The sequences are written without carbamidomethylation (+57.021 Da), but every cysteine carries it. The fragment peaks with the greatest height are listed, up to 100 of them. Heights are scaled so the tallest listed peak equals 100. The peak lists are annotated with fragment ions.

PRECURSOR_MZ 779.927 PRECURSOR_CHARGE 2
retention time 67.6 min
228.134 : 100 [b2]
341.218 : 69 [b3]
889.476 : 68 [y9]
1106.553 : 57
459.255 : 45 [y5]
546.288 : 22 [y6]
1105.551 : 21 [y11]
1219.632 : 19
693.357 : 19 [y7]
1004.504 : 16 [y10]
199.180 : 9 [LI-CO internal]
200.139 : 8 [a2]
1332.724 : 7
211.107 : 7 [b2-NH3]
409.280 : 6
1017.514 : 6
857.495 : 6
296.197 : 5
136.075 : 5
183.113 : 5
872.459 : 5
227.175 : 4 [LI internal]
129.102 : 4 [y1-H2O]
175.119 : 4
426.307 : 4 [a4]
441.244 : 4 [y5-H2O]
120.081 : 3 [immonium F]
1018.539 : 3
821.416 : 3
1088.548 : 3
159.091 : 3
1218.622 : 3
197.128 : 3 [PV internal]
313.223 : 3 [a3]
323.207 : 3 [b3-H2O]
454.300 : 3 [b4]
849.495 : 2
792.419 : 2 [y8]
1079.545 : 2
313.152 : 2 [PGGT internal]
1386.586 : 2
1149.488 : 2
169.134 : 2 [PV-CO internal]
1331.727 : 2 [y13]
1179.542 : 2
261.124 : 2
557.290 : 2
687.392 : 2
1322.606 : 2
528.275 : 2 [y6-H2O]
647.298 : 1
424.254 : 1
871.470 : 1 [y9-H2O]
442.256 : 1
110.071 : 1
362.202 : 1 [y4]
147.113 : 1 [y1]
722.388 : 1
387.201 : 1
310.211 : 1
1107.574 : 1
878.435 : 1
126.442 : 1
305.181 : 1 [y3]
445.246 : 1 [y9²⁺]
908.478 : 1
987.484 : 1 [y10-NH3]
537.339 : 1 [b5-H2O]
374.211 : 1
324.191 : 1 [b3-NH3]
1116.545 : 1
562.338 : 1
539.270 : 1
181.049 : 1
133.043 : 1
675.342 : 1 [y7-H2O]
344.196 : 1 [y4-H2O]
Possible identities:
  INLITDPVFSPGGTK (secure)
Modifications: none
Chemical formula: C71H115N17O22
Monoisotopic mass: 1557.8403 Da
Explained intensity: 71%
Backbone bonds with an ion: 12 of 14
Protein: Metallo-beta-lactamase domain-containing protein (SMACR_00316, A0A8S9A562)
Residues: 35-49
Measured neutral mass: 1557.839 Da
Stretches of unproven order: I1-N2, G13-T14

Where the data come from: Derived from Sordaria macrospora. Experimental condition: strain: R19027 (wild type); genotype: wild type; genome: PRJNA391581; material: mycelium; time: 7 days; medium: BMM liquid medium; method: trypsin digestion, pH 8. Protein digestion was performed with trypsin.